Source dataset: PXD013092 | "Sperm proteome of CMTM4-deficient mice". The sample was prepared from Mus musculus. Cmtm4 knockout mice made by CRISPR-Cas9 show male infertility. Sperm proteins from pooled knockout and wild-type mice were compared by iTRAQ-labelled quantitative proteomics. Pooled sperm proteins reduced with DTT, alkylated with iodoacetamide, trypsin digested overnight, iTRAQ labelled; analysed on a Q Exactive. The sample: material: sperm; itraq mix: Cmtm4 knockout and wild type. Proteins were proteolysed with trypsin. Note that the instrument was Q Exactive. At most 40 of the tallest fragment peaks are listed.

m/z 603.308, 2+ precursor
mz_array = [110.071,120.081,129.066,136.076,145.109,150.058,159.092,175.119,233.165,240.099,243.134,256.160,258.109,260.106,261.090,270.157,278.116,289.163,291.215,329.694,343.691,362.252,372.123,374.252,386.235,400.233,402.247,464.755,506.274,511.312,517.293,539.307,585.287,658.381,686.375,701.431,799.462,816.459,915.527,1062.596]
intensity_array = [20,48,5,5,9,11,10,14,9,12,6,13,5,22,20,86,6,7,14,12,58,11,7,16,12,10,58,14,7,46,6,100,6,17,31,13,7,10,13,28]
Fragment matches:
539.307  b4+
270.157  b4++
343.691  b5++
402.247  b3+
120.081  imm. F
511.312  a4+
686.375  b5+
260.106  y2-H2O+
261.090  y2-NH3+
110.071  imm. H
658.381  a5+
374.252  a3+
464.755  b7++
240.099  EQ-H2O internal
150.058  y1+
400.233  b6++
145.109  intact tag
289.163  b2+
799.462  b6+
278.116  y2+
243.134  IE internal
258.109  EQ internal
Candidates:
* (itraq4)-GSLHFIEQM (confidence 99%)
PTMs: an iTRAQ 4-plex tag on the N-terminus
Monoisotopic mass: 1204.6032 Da
Intensity explained: 76%
Cleavages seen: 7 of 8
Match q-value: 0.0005
Protein's organism: Mus musculus
Precursor neutral mass: 1204.601 Da